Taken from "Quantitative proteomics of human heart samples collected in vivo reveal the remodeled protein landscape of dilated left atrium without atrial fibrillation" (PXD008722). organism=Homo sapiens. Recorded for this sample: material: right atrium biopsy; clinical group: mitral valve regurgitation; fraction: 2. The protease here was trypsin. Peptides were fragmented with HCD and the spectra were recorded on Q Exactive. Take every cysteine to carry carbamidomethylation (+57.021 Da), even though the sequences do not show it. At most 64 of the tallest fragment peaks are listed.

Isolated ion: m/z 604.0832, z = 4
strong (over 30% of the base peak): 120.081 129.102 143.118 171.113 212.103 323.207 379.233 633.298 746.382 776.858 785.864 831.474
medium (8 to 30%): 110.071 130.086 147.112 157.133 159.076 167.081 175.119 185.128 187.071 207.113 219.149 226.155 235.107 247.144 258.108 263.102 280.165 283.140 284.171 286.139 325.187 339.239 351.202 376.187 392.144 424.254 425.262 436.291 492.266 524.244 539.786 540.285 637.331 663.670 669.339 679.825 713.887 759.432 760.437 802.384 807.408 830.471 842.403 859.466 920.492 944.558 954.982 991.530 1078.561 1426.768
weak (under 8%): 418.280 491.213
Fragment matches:
120.081 imm(F)
129.102 y1-H2O
130.086 y1-NH3
143.118 a2
147.112 y1
171.113 b2
351.202 y3
376.187 int. VFE
392.144 int. FED
491.213 int. VFED
633.298 y7
713.887 y14++
746.382 y8
859.466 y9
1426.768 y14
Plausible peptides: {"GIVFEDVKVPKENVLIGD(-18.01)GAGFK": 0.35}